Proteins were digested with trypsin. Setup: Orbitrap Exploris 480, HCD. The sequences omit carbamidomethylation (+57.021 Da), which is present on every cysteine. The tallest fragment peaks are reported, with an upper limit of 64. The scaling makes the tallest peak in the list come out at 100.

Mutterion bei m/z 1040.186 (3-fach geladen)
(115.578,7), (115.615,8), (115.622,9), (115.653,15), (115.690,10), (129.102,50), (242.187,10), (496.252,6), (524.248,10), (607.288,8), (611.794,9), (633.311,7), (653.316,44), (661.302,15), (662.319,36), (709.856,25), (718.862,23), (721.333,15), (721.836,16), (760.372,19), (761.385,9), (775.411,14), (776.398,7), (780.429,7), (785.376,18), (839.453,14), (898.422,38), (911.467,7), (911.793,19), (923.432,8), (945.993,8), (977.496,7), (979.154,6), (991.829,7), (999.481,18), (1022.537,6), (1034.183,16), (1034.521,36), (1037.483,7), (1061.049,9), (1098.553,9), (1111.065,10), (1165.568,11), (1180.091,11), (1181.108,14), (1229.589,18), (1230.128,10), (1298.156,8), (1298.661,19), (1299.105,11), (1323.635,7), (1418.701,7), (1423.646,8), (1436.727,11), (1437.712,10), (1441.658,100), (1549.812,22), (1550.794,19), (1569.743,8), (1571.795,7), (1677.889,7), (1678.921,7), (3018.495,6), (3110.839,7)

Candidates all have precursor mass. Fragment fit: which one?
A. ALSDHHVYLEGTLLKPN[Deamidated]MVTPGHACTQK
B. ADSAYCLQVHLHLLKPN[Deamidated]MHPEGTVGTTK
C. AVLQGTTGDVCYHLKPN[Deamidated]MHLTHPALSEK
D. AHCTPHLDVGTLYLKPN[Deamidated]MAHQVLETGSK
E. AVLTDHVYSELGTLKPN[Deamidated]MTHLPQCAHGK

Option A: ALSDHHVYLEGTLLKPN[Deamidated]MVTPGHACTQK. Per candidate, the matched b and y ions number 27 for A, 0 for B, 0 for C, 0 for D and 0 for E.

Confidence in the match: 98%
Fragment ions: 129.102: y1-H2O | 242.187: internal LK | 496.252: a5 | 524.248: b5 | 607.288: y5 | 611.794: b11²⁺ | 633.311: a6 | 653.316: b12-H2O²⁺ | 661.302: b6 | 662.319: b12²⁺ | 709.856: b13-H2O²⁺ | 718.862: b13²⁺ | 721.333: y13²⁺ | 721.836: y13²⁺ isotope | 760.372: b7 | 775.411: b14²⁺ | 785.376: y14²⁺ | 839.453: b15²⁺ | 898.422: y8 | 923.432: b8 | 977.496: y18²⁺ | 999.481: y9 | 1034.183: p-H2O³⁺ | 1034.521: p-NH3³⁺ | 1098.553: y10 | 1111.065: b20²⁺ | 1165.568: b10 | 1180.091: y21²⁺ | 1229.589: y11 | 1298.156: y23²⁺ | 1298.661: y23²⁺ isotope | 1323.635: b12 | 1418.701: b13-H2O | 1423.646: y13-H2O | 1436.727: b13 | 1441.658: y13 | 1549.812: b14 | 1569.743: y14 | 1677.889: b15